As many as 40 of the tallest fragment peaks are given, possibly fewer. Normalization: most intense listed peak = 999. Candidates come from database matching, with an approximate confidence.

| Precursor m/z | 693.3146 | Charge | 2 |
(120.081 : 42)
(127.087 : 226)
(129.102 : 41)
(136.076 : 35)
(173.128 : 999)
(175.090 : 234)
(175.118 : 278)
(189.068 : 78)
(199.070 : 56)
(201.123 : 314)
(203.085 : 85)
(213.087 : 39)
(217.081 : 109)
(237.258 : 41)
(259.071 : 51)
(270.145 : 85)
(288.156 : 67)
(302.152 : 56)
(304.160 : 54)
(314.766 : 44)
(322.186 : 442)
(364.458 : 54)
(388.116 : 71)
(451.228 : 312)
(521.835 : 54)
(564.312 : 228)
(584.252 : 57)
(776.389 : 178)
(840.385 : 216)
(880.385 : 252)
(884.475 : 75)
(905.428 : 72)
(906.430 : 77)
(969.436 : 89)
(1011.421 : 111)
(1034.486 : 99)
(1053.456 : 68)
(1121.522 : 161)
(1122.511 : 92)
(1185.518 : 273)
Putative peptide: SLSEEM(ox)ELEFR
Confidence: 0.99
Other candidates: nothing close
Modifications: oxidation on M6
Chemical formula: C58H92N14O23S
Calculated monoisotopic mass: 1384.6180 Da
Matched intensity: 61%
Protein: Prolyl 3-hydroxylase 1 (P3H1, Q32P28)
Location: 131-141
Taxon: Homo sapiens
Order not fixed by the main ion series: S1-L2, M6-E7
Ions assigned: 173.128 [a2]; 322.186 [y2]; 201.123 [b2]; 451.228 [y3]; 175.118 [y1]; 564.312 [y4]; 840.385 [y6]; 776.389 [y6-CH4SO]; 217.081 [internal SE]; 969.436 [y7]; 270.145 [b3-H2O]; 906.430 [y7-CH4SO M+1]; 905.428 [y7-CH4SO]; 288.156 [b3]; 584.252 [y9-H2O 2+]; 199.070 [internal SE-H2O]; 120.081 [imm F]

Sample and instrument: Sampled organism(s): Homo sapiens. Fragmentation by HCD.